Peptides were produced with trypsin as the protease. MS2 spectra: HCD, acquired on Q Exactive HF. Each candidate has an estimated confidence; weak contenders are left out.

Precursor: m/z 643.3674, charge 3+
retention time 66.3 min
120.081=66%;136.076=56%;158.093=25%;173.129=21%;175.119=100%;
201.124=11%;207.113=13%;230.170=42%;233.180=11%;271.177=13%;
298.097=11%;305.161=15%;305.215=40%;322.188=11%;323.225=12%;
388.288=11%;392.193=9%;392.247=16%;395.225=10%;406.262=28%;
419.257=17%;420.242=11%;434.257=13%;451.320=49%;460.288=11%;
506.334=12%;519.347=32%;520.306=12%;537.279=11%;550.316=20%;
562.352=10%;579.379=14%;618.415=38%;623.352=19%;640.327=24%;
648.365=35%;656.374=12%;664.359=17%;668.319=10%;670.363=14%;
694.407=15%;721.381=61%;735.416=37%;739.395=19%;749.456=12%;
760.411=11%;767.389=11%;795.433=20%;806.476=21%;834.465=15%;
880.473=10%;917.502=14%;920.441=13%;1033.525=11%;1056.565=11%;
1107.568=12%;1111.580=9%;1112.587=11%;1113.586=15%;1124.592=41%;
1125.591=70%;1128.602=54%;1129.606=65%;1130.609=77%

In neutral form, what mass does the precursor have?
1927.080 Da, found by subtracting 1.00728 from the m/z and multiplying the difference by 3.

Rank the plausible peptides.
1. [TMTpro]-SSANGITVSLDQK[TMTpro]	0.99

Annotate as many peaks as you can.
b(5) 721.381; y(1) 451.320; cleaved tag 305.215; a(6) 806.476; b(3) 550.316; b(4) 664.359; b(1) 392.247; y(3) 694.407; b(6) 834.465; y(2) 579.379; b(7)-H2O 917.502; y(2)-NH3 562.352